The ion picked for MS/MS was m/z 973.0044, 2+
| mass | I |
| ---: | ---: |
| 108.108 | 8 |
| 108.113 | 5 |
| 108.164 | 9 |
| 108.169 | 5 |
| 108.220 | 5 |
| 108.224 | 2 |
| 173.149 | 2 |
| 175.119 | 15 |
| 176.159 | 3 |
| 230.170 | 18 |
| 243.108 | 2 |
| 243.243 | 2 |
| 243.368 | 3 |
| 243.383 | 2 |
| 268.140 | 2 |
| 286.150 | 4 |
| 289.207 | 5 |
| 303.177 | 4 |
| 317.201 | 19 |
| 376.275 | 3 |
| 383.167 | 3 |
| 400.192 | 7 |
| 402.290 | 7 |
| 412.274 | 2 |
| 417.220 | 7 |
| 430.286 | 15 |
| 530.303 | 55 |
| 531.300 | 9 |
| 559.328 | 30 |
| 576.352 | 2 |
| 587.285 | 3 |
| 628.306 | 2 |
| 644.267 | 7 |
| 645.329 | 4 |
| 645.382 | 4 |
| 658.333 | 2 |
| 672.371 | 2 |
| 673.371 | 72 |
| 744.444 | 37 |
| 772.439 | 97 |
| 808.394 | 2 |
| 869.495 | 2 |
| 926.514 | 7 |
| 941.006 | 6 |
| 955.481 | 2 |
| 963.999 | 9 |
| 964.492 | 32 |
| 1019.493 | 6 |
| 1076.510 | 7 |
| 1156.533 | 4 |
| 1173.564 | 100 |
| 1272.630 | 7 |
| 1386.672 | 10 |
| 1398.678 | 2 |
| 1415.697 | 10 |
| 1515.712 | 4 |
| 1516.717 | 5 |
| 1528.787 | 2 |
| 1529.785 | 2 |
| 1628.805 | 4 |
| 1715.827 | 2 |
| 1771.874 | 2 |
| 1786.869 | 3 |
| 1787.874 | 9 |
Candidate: [TMT6plex]-SLENVPGPNYDINQR 99%
PTMs: a TMT 6/10/11-plex tag on the N-terminus; Error: +2.0 ppm; Bonds covered: 13 of 14; Precursor neutral mass: 1943.994 Da; Residues whose order the peaks leave open: P8-N9
Annotation: 1173.564 (y10); 772.439 (b5); 673.371 (b4); 530.303 (y4); 744.444 (a5); 964.492 (p-NH3^2); 559.328 (b3); 317.201 (b1); 230.170 (tag ion); 175.119 (y1); 430.286 (b2); 1415.697 (b11); 1386.672 (y12); 963.999 (p-H2O^2); 402.290 (a2); 1272.630 (y11); 417.220 (y3); 644.267 (internal-PGPNYD); 1076.510 (y9); 926.514 (b7); 400.192 (y3-NH3); 1019.493 (y8); 289.207 (a1); 1516.717 (y13 13C); 303.177 (y2); 286.150 (y2-NH3); 1628.805 (y14); 1156.533 (y10-NH3); 645.329 (y5); 1515.712 (y13); 587.285 (y10^2); 808.394 (y6); 869.495 (b6); 1529.785 (b12 13C); 412.274 (b2-H2O); 1398.678 (b11-NH3); 243.108 (internal-NQ); 628.306 (y5-NH3); 1528.787 (b12)

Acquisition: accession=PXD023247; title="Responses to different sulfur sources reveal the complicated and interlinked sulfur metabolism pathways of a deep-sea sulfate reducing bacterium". This sample is of Oceanidesulfovibrio marinus origin. Conditions of this sample: run type: fraction series; strain: CS1; material: cells. The digestion used trypsin. The mass spectrometer used was Q Exactive Plus, with HCD as the fragmentation method.